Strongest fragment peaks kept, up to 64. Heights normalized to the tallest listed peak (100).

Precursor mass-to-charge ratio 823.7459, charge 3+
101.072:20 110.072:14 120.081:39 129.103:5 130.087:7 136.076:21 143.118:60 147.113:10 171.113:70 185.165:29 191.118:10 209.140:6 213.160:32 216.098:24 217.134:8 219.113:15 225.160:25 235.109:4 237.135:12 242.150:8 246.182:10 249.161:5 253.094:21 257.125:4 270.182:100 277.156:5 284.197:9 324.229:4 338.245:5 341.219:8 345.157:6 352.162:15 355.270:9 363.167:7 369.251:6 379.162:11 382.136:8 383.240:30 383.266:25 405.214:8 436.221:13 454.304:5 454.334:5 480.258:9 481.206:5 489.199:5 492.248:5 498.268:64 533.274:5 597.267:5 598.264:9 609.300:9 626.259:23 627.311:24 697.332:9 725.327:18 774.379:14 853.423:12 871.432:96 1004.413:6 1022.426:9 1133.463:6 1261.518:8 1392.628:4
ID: GLVLVAFSQYLQQC[+47.9847]PFEDHVK, 90%
Molecular formula: C112H169N27O34S
Matched intensity: 91%
Backbone bonds with an ion: 11 of 20
Protein match: Albumin (ALB, P35747)
Residues: 45-65
Species: Equus caballus
Observed mass: 2468.216 Da
Order not shown by the fragments: G1-L2, V5-Q13
Annotation:
101.072 20 Imm-Q
110.072 14 Imm-H
120.081 39 Imm-F
129.103 5 y_1-H2O+
130.087 7 y_1-NH3+
136.076 21 Imm-Y
143.118 60 a_2+
147.113 10 y_1+
171.113 70 b_2+
185.165 29 internal LV-CO
191.118 10 internal AF-CO
209.140 6 internal HV-CO
213.160 32 internal LV
216.098 24 internal SQ
217.134 8 ?
219.113 15 internal AF
225.160 25 ?
235.109 4 internal FS
237.135 12 internal HV
242.150 8 internal LQ
246.182 10 y_2+
249.161 5 internal YL-CO
253.094 21 internal DH
257.125 4 internal QQ
270.182 100 b_3+
277.156 5 internal YL
284.197 9 internal LVA
324.229 4 ?
338.245 5 ?
341.219 8 ?
345.157 6 internal FSQ-H2O
352.162 15 internal DHV
355.270 9 a_4+
363.167 7 internal FSQ
369.251 6 ?
379.162 11 internal SQY
382.136 8 internal EDH
383.240 30 y_3+
383.266 25 b_4+
405.214 8 internal QYL
436.221 13 y_7++
454.304 5 ?
454.334 5 ?
480.258 9 y_4-H2O+
481.206 5 internal EDHV
489.199 5 internal PFED
492.248 5 internal SQYL
498.268 64 y_4+
533.274 5 internal QYLQ
597.267 5 ?
598.264 9 ?
609.300 9 y_5-H2O+
626.259 23 internal PFEDH
627.311 24 y_5+
697.332 9 ?
725.327 18 internal PFEDHV
774.379 14 y_6+
853.423 12 y_7-H2O+
871.432 96 y_7+
1004.413 6 y_8-H2O+
1022.426 9 y_8+
1133.463 6 y_9-NH3+
1261.518 8 y_10-NH3+
1392.628 4 ?

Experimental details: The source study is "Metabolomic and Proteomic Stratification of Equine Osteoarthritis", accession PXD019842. The biological material was derived from Equus caballus. Experimental condition: material: synovial fluid; extract: native (no depletion). Peptides were produced with trypsin as the protease. Data acquired on Q Exactive.